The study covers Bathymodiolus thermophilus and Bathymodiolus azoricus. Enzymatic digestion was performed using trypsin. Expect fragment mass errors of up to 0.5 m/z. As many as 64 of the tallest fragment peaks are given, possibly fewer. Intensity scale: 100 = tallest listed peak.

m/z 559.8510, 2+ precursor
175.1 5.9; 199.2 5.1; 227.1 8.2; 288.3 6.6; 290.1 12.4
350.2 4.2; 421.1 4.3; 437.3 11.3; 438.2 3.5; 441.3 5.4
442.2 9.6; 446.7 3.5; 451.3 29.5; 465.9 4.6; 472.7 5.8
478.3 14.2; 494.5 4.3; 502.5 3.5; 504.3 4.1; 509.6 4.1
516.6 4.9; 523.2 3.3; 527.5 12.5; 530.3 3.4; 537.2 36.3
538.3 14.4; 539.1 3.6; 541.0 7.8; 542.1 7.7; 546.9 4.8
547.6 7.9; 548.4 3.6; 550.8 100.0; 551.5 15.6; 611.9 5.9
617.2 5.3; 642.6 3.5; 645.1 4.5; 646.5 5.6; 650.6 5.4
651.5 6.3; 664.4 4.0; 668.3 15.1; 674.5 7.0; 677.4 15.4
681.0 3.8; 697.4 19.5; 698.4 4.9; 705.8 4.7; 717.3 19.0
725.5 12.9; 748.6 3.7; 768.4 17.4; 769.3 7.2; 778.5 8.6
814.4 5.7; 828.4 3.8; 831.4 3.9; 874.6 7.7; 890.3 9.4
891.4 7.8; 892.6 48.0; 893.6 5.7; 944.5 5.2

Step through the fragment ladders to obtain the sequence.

Precursor at m/z 559.8510 and 2+, hence neutral mass 1117.687 Da.

y series read C-terminus first; origin at water plus a proton (19.018):
y1 175.1: +156.1 = R
y2 288.3: +113.2 = L/I
y3 451.3: +163.0 = Y
y5 677.4: +226.1 = a gap that fits E + P, or L/I + L/I (order open)
y6 778.5: +101.1 = T
y7 892.6: +114.1 = N
Taking the last y ion from MH+ leaves 226.1 = a gap that fits E + P, or L/I + L/I (order open)

The b series is read from the N-terminus and starts from a proton (1.007):
b2 227.1: +226.1 = a gap that fits E + P, or L/I + L/I (order open)
b4 442.2: +215.1 = a gap that fits K/Q + S, or N + T (order open)
b6 668.3: +226.1 = a gap that fits E + P, or L/I + L/I (order open)
b7 831.4: +163.1 = Y
b8 944.5: +113.1 = L/I
From the last b ion up to MH+ less water: 156.2 = R

Putting the steps together: (226.1 Da)NT(226.1 Da)YLR. This is not a full sequence. L stands for leucine or isoleucine, which have the same mass.

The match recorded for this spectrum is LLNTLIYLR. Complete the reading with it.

LL accounts for the 226.1 gap (calc. 226.168).
LI accounts for the 226.1 gap (calc. 226.168).
The peptide's calculated mass is 1117.686 Da.

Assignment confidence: almost certain
Assigned peaks: 175.1 y1; 199.2 a2; 227.1 b2; 288.3 y2; 442.2 b4; 451.3 y3; 527.5 a5; 537.2 b5-H2O; 538.3 b5-H2O 13C; 550.8 prec-H2O++; 651.5 b6-NH3; 668.3 b6; 677.4 y5; 778.5 y6; 831.4 b7; 874.6 y7-H2O; 892.6 y7; 893.6 y7 13C; 944.5 b8